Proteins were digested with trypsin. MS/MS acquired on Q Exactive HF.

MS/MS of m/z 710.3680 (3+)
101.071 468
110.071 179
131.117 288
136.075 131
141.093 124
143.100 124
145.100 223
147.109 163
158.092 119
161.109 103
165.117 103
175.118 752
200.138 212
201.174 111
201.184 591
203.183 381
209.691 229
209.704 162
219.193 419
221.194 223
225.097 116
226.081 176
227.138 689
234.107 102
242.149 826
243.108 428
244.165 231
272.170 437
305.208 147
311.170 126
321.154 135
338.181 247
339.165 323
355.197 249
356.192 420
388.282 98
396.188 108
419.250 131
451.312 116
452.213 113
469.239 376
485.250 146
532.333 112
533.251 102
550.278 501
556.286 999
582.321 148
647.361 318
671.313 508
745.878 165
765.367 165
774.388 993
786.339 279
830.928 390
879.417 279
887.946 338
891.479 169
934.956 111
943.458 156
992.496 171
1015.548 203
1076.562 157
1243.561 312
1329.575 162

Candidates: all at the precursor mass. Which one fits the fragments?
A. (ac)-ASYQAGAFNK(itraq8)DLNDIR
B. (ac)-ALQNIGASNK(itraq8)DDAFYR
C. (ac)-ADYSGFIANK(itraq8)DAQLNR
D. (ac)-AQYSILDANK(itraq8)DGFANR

Result: B, (ac)-ALQNIGASNK(itraq8)DDAFYR. The b and y ions that match come to 1 for A, 14 for B, 1 for C and 1 for D.

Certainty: high, 99%
Peak labels: y4 556.286 | y11++ 774.388 | IGA internal 242.149 | y1 175.118 | b2 227.138 | y5 671.313 | imm Q 101.071 | LQN internal 356.192 | y12++ 830.928 | b4 469.239 | y13++ 887.946 | y6 786.339 | b3 355.197 | y2 338.181 | y10++ 745.878 | b5 582.321 | y3 485.250 | y2-NH3 321.154 | imm Y 136.075 | y1-NH3 158.092 | b4-NH3 452.213